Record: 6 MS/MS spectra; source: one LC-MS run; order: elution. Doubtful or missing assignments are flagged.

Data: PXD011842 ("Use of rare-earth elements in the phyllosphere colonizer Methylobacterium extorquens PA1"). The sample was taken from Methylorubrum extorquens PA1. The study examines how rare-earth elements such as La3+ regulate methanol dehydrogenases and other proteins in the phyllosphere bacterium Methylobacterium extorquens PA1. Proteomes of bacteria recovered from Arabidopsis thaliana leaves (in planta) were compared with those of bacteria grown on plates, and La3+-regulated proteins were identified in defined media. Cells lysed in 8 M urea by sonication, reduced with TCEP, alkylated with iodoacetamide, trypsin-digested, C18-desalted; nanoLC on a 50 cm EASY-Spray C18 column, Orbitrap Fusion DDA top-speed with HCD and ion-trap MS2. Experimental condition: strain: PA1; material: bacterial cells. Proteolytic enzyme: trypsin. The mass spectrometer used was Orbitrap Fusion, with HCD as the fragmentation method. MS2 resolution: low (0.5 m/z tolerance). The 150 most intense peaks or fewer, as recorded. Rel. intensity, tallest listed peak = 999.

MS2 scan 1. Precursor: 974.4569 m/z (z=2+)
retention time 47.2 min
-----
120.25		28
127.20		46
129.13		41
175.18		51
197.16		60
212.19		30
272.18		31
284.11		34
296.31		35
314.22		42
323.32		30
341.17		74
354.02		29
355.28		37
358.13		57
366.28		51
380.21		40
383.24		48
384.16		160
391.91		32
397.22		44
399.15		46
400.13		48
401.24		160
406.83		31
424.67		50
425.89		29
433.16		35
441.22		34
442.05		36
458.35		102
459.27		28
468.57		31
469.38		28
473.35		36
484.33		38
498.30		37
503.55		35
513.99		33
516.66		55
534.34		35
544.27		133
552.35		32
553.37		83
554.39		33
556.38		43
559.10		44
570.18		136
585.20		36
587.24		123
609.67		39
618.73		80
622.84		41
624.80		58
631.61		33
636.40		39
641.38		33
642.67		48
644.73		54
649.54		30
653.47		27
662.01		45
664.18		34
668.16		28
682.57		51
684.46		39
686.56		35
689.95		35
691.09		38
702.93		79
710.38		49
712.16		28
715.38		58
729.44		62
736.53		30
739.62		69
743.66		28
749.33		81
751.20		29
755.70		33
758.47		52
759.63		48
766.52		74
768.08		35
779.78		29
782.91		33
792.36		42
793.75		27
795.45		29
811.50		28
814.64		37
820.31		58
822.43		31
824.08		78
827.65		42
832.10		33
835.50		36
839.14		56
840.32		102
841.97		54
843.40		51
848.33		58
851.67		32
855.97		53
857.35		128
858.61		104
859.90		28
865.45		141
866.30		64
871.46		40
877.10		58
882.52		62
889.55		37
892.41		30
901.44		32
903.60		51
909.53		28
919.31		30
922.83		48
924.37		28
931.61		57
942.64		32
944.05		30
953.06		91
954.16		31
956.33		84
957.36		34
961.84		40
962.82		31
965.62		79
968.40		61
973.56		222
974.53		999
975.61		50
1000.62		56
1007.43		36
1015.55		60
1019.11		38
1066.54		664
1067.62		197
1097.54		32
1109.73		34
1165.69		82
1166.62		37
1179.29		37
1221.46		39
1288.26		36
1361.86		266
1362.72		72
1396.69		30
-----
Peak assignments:
y1	175.18
y4	553.37
y6	739.62
y7	840.32
y9	1066.54
y10	1165.69
y12	1361.86
b3	401.24
b4	458.35
b5	587.24
b6	684.46
b8	882.52
y7-H2O	822.43
b3-H2O	383.24
b3-NH3	384.16
b4-NH3	441.22
b5-NH3	570.18
b7-NH3	766.52
b8-NH3	865.45
precursor-H2O^2	965.62
b4 M+1	459.27
y4 M+1	554.39
b8-NH3 M+1	866.30
y9 M+1	1067.62
y10 M+1	1166.62
y12 M+1	1362.72
Possible peptides:
1. (+43.01)-NDKGEPVVPETADQYSR, probability 0.45
2. NDK(+43.01)GEPVVPETADQYSR, probability 0.45

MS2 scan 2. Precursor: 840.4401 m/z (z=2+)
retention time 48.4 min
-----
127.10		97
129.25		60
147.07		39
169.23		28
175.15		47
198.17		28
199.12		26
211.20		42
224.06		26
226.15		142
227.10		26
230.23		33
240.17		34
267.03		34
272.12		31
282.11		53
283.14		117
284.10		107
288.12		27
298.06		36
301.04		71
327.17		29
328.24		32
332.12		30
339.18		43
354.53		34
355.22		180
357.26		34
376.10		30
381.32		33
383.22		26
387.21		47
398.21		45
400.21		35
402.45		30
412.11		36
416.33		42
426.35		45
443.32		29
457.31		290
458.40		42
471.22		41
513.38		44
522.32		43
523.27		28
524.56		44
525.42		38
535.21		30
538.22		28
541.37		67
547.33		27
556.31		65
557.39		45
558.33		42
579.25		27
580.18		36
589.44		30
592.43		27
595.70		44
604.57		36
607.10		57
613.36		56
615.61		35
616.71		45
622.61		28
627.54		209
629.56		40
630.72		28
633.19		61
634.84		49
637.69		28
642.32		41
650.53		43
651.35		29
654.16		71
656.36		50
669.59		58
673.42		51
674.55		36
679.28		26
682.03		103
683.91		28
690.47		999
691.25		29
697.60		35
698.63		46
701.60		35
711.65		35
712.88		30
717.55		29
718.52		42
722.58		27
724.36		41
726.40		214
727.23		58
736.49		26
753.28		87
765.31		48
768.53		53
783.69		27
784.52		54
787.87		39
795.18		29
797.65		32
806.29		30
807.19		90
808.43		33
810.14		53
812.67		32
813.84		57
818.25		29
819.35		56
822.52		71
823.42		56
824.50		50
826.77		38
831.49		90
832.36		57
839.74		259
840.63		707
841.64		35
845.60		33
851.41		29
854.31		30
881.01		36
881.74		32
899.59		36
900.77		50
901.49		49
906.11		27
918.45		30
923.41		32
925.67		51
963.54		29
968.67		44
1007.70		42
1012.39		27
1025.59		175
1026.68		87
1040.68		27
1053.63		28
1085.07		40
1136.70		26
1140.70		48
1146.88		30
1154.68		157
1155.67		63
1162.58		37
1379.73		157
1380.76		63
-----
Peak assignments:
y1	175.15
y4	400.21
y5	457.31
y6	556.31
y7	627.54
y8	726.40
y11	1025.59
y12	1154.68
y14	1379.73
y14^2	690.47
b3	398.21
b9	1053.63
y4-NH3	383.22
y9-NH3	822.52
b2-H2O	283.14
precursor-H2O^2	831.49
y5 M+1	458.40
y8 M+1	727.23
y11 M+1	1026.68
y12 M+1	1155.67
y14 M+1	1380.76
Possible peptides:
1. (+43.01)-EKPQEGEIVAVGPGAR, probability 0.45
2. EK(+43.01)PQEGEIVAVGPGAR, probability 0.45

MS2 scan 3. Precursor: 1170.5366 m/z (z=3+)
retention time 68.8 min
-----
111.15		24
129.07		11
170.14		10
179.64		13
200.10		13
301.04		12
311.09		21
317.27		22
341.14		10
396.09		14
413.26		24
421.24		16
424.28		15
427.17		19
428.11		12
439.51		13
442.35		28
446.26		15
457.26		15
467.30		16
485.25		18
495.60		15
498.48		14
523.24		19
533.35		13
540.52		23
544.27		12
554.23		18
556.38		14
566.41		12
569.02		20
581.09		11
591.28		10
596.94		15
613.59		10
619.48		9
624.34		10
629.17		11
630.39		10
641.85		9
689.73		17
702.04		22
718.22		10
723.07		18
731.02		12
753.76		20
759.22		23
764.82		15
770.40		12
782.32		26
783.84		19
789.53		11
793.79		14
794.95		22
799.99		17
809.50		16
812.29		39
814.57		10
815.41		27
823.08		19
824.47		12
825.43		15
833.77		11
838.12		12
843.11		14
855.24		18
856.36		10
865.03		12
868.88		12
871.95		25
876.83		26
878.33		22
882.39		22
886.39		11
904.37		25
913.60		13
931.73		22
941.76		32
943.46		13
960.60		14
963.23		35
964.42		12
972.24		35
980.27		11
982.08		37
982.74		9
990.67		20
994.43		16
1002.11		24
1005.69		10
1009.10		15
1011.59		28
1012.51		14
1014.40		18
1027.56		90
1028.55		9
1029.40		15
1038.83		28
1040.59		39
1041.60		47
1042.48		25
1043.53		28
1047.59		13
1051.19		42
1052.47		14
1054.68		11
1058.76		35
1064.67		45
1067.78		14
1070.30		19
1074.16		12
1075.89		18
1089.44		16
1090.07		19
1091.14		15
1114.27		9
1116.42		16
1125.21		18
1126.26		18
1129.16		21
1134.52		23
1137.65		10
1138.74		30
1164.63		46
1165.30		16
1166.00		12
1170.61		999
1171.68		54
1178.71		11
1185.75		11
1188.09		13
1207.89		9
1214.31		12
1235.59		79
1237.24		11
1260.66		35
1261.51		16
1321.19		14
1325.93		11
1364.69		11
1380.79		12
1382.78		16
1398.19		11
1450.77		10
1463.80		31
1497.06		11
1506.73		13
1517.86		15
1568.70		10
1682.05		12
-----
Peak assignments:
y3	317.27
y4	446.26
y5	533.35
y14	1517.86
y18^2	960.60
y20^2	1074.16
y21^2	1138.74
y23^2	1235.59
b2	311.09
b3	467.30
b9	1040.59
b10	1137.65
b20^2	1089.44
b21^2	1125.21
y1-H2O	129.07
y7-H2O	825.43
precursor-H2O^3	1164.63
Possible peptides:
1. FYRGDTGNEPPENLSDEAGKAAMN(+0.98)TYFSEGLK, probability 0.35
2. FYRGDTGNEPPENLSDEAGKAAMNTYFSEGLK via the M+1 peak, probability 0.05
3. another sequence or form, probability 0.60

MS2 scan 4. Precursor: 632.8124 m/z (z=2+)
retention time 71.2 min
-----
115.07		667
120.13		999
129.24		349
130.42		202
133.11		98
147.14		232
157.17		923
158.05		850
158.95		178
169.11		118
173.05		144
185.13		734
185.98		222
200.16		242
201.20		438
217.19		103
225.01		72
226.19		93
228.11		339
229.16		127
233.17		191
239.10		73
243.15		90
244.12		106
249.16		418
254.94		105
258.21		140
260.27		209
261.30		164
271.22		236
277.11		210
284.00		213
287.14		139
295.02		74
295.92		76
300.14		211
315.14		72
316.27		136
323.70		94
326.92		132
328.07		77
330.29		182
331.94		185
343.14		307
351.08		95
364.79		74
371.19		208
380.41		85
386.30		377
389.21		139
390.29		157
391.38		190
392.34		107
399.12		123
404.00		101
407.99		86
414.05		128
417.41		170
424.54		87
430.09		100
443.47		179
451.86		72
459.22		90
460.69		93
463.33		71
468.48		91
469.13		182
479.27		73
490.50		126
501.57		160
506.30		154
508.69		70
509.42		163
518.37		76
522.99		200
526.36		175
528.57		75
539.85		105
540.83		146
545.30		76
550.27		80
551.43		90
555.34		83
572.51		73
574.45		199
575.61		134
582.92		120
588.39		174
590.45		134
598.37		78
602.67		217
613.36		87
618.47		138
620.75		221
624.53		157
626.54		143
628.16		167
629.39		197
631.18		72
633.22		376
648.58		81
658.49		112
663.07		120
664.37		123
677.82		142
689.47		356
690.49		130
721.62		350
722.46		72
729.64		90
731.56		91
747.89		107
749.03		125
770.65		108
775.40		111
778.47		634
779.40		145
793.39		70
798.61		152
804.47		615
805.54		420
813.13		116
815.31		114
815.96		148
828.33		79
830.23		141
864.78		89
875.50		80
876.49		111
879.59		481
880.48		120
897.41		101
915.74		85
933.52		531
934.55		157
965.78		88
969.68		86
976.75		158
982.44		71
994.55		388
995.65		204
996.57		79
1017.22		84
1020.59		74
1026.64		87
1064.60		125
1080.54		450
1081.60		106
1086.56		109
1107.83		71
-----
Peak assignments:
y1	147.14
y3	389.21
y6	574.45
y7	721.62
y8	778.47
y9	879.59
y10	994.55
y11	1107.83
b2	271.22
b3	386.30
b9	876.49
y1-H2O	129.24
b5-H2O	526.36
a2	243.15
a4	459.22
immonium F	120.13
y7 M+1	722.46
y8 M+1	779.40
y9 M+1	880.48
y10 M+1	995.65
Possible peptides:
1. (+43.01)-NLDTGFGGALEK, probability 0.90
Intensity explained: 20% | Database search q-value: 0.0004

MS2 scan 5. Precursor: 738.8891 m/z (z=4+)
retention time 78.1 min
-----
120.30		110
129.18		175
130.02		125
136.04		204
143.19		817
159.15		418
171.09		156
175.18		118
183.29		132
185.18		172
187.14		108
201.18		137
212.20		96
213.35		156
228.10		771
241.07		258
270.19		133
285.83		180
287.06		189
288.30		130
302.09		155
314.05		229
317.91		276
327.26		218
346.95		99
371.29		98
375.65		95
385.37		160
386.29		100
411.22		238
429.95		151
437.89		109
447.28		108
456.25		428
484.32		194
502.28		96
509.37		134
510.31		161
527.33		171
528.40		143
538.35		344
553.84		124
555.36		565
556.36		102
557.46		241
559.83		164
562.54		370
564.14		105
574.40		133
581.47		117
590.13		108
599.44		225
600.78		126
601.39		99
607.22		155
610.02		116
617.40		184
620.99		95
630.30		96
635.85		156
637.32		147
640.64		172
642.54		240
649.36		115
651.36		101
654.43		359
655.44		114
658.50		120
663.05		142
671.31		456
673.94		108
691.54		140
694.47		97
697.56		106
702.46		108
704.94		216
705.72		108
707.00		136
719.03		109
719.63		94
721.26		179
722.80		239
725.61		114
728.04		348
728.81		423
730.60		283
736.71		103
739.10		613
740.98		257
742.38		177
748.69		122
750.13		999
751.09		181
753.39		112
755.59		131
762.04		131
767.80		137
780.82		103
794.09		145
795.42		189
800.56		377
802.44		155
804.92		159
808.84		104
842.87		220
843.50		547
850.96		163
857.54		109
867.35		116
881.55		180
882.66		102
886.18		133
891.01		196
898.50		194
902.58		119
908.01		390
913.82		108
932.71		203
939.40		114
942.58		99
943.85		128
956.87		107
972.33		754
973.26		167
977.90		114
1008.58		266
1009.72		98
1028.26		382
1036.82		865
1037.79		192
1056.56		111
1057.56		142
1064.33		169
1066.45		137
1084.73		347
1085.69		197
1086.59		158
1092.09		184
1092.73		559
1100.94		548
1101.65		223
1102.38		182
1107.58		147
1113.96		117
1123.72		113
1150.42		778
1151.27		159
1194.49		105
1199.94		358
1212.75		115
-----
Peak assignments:
y1	175.18
y5	617.40
y6	730.60
y9	1084.73
y10	1212.75
y14^2	750.13
y15^3	562.54
y17^2	972.33
y18^2	1036.82
y19^2	1100.94
y20^2	1150.42
y21^2	1199.94
y21^3	800.56
b1	171.09
b2	228.10
b4	456.25
b5	555.36
b6	654.43
b7	753.39
b8	881.55
a1	143.19
immonium W	159.15
b5 M+1	556.36
b6 M+1	655.44
b8 M+1	882.66
y9 M+1	1085.69
Possible peptides:
1. (+57.02)-LGLDVVVQEEEWGTGAKPEKIEEALR, probability 0.85
2. another sequence or form, probability 0.15
Intensity explained: 33% | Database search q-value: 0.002

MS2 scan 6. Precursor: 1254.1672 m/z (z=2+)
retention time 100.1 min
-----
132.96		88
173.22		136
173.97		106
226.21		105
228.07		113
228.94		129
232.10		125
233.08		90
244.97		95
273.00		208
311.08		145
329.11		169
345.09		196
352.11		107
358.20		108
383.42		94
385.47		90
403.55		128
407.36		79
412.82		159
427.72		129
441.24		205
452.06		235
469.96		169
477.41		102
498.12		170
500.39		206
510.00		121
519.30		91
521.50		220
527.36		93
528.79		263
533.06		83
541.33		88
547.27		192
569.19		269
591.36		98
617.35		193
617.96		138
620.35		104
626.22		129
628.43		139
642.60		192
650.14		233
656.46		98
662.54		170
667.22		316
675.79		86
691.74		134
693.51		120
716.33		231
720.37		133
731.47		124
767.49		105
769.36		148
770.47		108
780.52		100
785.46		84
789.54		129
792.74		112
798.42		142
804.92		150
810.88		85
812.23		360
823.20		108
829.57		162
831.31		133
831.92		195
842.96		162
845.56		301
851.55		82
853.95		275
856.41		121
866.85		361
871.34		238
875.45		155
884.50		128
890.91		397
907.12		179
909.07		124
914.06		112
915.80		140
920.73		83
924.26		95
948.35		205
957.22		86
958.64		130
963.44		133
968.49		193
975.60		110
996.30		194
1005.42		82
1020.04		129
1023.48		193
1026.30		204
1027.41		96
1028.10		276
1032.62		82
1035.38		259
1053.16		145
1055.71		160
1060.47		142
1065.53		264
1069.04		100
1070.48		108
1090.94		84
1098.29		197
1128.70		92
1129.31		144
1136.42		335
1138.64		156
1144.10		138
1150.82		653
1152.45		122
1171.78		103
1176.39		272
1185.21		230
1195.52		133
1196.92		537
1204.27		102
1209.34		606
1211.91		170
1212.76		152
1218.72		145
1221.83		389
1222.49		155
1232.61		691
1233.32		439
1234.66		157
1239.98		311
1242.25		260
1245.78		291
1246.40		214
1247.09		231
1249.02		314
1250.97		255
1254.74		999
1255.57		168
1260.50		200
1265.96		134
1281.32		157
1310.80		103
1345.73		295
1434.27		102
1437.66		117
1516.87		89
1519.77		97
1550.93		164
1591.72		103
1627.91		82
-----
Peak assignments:
y6	667.22
y7	780.52
y11	1150.82
y14	1437.66
y15	1550.93
y24^2	1204.27
b6	469.96
b7	569.19
b8	716.33
b10	957.22
b11	1070.48
b6-H2O	452.06
Possible peptides:
1. (+43.01)-GGPASGVFLQITADPSADLPIPGRK, probability 0.35
2. another sequence or form, probability 0.65